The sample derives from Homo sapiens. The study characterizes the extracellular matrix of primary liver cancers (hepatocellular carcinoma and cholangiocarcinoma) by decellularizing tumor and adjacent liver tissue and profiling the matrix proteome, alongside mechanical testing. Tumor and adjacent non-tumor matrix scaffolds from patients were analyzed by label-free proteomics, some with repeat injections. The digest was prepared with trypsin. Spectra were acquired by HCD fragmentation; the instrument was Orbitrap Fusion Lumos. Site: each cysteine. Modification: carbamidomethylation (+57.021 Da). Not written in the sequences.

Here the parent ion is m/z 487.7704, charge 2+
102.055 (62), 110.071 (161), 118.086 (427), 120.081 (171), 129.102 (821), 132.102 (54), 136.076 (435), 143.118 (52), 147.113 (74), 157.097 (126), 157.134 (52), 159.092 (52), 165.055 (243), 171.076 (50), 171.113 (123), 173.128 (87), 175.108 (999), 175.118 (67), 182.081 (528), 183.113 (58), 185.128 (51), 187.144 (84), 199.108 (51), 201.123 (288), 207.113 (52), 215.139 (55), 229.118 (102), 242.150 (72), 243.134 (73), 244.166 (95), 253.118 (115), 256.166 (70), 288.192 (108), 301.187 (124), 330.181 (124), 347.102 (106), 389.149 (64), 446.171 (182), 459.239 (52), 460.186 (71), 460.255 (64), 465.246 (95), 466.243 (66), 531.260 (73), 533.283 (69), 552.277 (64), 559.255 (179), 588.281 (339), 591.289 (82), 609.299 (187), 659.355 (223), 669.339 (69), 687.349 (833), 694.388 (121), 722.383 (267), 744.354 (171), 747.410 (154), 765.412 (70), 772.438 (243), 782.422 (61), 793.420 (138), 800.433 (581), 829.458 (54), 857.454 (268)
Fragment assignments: y1 118.09 | y2 175.11 | y3 288.19 | b4 459.24 | b5 588.28 | b6 687.35 | b7 800.43 | b8 857.45 | y2-H2O 157.10 | b6-H2O 669.34 | b7-H2O 782.42 | a6 659.36 | a7 772.44 | a8 829.46 | int. GCE 347.10 | int. CEV 389.15 | int. GCEV 446.17 | int. LGCE 460.19 | imm. E 102.06
Suggested sequence: KLGCEVLGV (confidence 0.99)
Calculated mass: 973.5267 Da
Precursor error: -0.4 ppm
Cleavages seen: 5 of 8
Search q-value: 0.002
From protein: Peroxiredoxin-2 (PRDX2, P32119)
Protein's organism: Homo sapiens
Neutral mass: 973.526 Da
Specificity: one end was not made by the enzyme
Residues whose order the peaks leave open: K1-C4